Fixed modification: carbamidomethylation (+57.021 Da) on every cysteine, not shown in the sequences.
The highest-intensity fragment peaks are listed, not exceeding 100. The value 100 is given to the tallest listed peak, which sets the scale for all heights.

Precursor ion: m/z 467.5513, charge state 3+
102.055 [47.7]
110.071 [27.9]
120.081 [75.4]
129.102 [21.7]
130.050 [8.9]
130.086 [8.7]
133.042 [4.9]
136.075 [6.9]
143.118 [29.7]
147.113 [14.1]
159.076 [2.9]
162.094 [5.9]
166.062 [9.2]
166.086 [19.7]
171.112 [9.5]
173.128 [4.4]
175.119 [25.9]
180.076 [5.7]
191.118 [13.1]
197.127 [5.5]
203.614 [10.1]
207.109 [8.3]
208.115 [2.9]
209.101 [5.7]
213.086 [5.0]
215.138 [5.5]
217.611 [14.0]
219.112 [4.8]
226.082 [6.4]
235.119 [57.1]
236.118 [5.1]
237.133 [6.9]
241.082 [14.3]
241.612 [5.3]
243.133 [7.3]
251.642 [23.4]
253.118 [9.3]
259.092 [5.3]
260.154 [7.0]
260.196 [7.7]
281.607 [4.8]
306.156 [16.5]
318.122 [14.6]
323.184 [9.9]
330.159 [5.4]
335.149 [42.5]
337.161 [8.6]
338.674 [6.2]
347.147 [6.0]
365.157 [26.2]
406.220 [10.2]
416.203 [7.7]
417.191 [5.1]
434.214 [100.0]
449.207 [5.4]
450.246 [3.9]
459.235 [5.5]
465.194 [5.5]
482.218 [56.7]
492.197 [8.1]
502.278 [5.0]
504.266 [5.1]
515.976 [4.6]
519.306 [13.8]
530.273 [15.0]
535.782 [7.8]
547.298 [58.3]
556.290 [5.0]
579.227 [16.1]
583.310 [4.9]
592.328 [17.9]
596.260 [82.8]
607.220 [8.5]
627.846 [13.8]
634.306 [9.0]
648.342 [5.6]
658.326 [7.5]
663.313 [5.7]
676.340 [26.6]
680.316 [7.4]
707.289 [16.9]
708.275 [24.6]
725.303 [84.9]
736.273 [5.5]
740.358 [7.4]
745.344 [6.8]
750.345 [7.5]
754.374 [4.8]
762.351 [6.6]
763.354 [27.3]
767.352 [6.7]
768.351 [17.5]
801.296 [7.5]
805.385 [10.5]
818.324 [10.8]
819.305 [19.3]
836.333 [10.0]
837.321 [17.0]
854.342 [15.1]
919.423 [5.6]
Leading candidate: PHAQLEENFCR (99%)
Theoretical neutral mass: 1399.6303 Da; Intensity explained: 64%; Bond coverage: 9 of 10; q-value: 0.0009; Observed mass: 1399.632 Da; Cleavage: one end was not made by the enzyme
Matched peaks:
102.055 → Imm-E
110.071 → Imm-H
120.081 → Imm-F
133.042 → Imm-C(cam)
175.119 → y1
209.101 → HA internal
215.138 → LE-28 internal
217.611 → b4^2+
235.119 → b2
236.118 → b2 M+1
241.082 → EE-18 internal
241.612 → y3^2+
243.133 → LE internal
259.092 → EE internal
306.156 → b3
318.122 → y2-17
330.159 → b6-17^2+
335.149 → y2
337.161 → HAQ internal
338.674 → b6^2+
406.220 → a4
416.203 → b4-18
417.191 → b4-17
434.214 → b4
450.246 → HAQL internal
465.194 → y3-17
482.218 → y3
519.306 → a5
530.273 → b5-17
547.298 → b5
596.260 → y4
648.342 → a6
658.326 → b6-18
676.340 → b6
707.289 → y5-18
708.275 → y5-17
725.303 → y5
805.385 → b7
836.333 → y6-18
837.321 → y6-17
854.342 → y6
919.423 → b8

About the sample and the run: The sample: run type: standard; material: synthetic tryptic peptide pool. Note that the data were acquired on Orbitrap Fusion ETD with HCD fragmentation. Material: synthetic peptides.